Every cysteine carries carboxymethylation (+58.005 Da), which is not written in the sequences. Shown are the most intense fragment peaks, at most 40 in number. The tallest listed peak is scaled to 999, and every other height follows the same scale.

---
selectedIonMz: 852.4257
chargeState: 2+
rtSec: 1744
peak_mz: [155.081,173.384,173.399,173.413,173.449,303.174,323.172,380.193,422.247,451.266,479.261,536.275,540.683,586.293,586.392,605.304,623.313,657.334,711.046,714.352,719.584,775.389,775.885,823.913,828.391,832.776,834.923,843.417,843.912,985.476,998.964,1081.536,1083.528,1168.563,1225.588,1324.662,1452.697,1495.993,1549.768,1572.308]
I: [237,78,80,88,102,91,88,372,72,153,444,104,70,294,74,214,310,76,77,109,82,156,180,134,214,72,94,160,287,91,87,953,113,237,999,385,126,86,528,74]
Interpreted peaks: {"1225.588": "y14", "1081.536": "y12", "1549.768": "y18", "479.261": "b6", "1324.662": "y15", "380.193": "b5", "623.313": "b8", "586.293": "y6", "843.912": "precursor-NH3(2+)", "155.081": "b2", "1168.563": "y13", "828.391": "y9", "605.304": "b8-H2O", "775.885": "y18(2+) isotope", "843.417": "precursor-H2O(2+)", "775.389": "y18(2+)", "451.266": "a6", "823.913": "y19(2+)", "1452.697": "y17", "714.352": "y8", "536.275": "b7", "303.174": "y3", "323.172": "int. PPGA", "657.334": "y7"}
Best candidate: GPPGAVGSPGVNGAPGEAGR, probability 99%
Modifications: none | Chemical formula: C71H114N24O25 | Calculated monoisotopic mass: 1702.8387 Da | Matched intensity: 84% | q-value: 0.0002 | From protein: Collagen alpha-2(I) chain (COL1A2, P08123) | Protein positions: 907-926 | Protein's organism: Homo sapiens | Observed mass: 1702.837 Da | Residues the ladder does not order: G4-A5, P9-V11, P15-E17, A18-R20

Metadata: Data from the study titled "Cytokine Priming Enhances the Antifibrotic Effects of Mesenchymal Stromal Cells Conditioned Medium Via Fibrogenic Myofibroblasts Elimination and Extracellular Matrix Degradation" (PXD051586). Derived from Homo sapiens. Recorded for this sample: strain: adipose-derived mesenchymal stromal cells; material: conditioned medium; treatment: none (resting); extract: proteins retained on 3 kDa filter. Proteolysis: trypsin. MS instrument: Orbitrap Fusion.